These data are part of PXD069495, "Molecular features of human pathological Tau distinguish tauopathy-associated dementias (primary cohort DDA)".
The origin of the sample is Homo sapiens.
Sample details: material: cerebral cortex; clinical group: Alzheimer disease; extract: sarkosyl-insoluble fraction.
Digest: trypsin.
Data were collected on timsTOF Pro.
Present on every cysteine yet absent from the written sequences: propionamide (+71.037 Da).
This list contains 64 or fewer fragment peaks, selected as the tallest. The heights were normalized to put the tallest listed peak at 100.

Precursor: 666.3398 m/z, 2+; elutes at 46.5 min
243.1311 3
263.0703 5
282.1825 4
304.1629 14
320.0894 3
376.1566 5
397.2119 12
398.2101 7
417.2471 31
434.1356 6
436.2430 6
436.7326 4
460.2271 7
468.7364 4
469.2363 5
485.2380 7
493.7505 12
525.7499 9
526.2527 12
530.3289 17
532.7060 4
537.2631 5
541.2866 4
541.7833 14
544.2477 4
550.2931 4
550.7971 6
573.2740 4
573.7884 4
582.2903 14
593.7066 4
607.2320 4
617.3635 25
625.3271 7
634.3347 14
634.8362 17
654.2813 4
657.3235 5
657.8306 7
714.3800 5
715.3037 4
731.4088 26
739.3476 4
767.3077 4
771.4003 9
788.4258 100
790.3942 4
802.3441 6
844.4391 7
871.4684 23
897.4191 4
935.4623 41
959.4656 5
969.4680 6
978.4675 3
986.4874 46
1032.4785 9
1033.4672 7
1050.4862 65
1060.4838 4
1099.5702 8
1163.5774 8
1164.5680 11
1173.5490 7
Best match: (fo)-GVIDMGNSLIER - moderate, 75%
Observed mass: 1330.665 Da
Assigned peaks: y7 788.4258, y3 417.2471, y6 731.4088, y5 617.3635, y4 530.3289, y2 304.1629, y7-17 771.4003, p-17(2+) 657.8306, b8 802.3441, y6-17 714.3800, p-18(2+) 657.3235, b5 544.2477, b9-18 897.4191, b7 715.3037